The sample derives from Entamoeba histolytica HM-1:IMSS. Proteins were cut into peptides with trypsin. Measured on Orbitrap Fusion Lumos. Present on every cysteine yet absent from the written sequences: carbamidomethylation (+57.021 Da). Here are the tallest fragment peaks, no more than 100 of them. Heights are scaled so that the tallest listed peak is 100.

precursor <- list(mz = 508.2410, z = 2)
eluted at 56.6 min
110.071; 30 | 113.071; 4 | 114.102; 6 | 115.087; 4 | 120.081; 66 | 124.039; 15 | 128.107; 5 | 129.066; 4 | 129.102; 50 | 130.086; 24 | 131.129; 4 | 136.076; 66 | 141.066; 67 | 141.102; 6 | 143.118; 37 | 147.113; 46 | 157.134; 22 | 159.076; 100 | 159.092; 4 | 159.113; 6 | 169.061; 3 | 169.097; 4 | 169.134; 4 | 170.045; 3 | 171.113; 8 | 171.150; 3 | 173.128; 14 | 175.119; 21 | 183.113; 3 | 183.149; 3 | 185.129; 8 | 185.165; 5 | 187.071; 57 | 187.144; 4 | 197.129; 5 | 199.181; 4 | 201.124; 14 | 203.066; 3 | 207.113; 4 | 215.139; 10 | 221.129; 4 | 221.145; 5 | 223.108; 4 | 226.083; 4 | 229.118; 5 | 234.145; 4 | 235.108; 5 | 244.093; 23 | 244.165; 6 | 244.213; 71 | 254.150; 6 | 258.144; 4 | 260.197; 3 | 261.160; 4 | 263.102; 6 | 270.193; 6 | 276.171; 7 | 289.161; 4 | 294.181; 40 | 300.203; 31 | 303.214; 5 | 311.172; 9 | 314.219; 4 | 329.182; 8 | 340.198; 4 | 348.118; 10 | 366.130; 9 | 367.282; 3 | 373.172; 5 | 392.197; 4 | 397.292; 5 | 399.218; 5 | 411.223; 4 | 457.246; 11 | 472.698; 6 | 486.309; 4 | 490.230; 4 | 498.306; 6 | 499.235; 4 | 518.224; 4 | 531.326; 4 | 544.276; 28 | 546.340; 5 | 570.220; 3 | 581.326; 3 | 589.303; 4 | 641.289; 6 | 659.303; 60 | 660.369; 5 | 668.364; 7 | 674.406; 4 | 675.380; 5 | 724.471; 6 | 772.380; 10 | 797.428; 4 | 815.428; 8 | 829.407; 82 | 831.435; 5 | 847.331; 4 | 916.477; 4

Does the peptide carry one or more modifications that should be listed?
No reportable modification.

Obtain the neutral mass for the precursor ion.
A neutral mass of 1014.467 Da follows from (m/z − 1.00728) × 2.

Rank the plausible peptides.
GEGIDSYFK [very strong, 99%]

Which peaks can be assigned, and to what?
a_2: 159.076
y_7: 829.407
immonium Y: 136.076
immonium F: 120.081
y_5: 659.303
b_2: 187.071
y_1-H2O: 129.102
y_1: 147.113
y_2: 294.181
int. GI-CO: 143.118
y_4: 544.276
y_1-NH3: 130.086
b_3: 244.093
int. ID-CO: 201.124
y_3: 457.246
int. DSY-H2O: 348.118
y_6: 772.380
int. DSY: 366.130
int. GI: 171.113
y_2-H2O: 276.171
y_5-H2O: 641.289
int. ID: 229.118
int. GIDS: 373.172
precursor-H2O²⁺: 499.235
b_3-H2O: 226.083
int. DS: 203.066
b_2-H2O: 169.061

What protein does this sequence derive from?
Protein kinase, putative (EHI_053060, C4M3C4), residues 21 to 29.

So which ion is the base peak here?
mz=159.076; ion=a_2; description=the first 2 residues (GE), charge 1+, minus CO